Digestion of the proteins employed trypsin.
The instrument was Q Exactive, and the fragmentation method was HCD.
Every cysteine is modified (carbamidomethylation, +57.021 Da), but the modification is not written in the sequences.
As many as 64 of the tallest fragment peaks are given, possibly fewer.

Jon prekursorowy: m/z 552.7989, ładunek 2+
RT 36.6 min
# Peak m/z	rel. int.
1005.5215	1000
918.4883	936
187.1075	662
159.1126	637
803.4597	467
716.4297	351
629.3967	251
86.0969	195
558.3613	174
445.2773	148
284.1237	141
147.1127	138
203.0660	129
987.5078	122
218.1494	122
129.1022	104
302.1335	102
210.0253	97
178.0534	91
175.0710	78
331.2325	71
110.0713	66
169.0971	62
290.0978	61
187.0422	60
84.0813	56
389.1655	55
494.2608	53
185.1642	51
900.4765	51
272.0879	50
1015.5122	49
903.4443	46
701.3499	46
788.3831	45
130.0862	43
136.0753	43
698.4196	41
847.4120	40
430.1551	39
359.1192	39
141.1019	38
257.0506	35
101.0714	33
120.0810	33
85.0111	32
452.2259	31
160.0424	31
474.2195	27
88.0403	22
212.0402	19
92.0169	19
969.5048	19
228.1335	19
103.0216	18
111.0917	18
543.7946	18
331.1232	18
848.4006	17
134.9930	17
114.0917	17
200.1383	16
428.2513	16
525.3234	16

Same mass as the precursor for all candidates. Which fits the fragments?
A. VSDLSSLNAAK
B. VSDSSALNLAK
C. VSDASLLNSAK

B (VSDSSALNLAK). The number of matched b and y ions is 7 for A, 13 for B and 7 for C.

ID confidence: 99%
Fragment assignments:
K-17 immonium 84.0813
L/I immonium 86.0969
D immonium 88.0403
y1-18 129.1022
y1-17 130.0862
y1 147.1127
a2 159.1126
b2-18 169.0971
internal SS 175.0710
b2 187.1075
y2-18 200.1383
internal SD 203.0660
y2 218.1494
internal LN 228.1335
internal SDS-18 272.0879
b3-18 284.1237
internal SDS 290.0978
b3 302.1335
y3 331.2325
b4 389.1655
y4-17 428.2513
y4 445.2773
y10-18^2 494.2608
precursor-18^2 543.7946
y5 558.3613
y6 629.3967
y7-18 698.4196
y7 716.4297
y8 803.4597
y9-18 900.4765
y9 918.4883
y10-18 987.5078
y10 1005.5215